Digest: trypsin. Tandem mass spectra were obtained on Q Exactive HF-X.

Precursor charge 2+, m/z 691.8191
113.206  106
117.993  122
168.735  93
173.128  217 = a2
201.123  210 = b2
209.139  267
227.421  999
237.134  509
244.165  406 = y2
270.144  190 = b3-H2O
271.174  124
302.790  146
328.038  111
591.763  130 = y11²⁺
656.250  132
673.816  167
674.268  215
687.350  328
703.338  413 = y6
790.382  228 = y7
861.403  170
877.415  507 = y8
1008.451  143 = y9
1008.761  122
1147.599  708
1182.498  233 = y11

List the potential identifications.
  VTSSMSSPSM(+15.99)QPK (98%)

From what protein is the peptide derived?
Liprin-alpha-1 (PPFIA1, Q13136), residues 1166 to 1178.

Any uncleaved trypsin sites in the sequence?
Missed sites: 0.

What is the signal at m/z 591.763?
m/z 591.763 is due to y11²⁺, that is, the last 11 residues (SSMSSPSMQPK), charge 2+.

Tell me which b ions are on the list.
b2.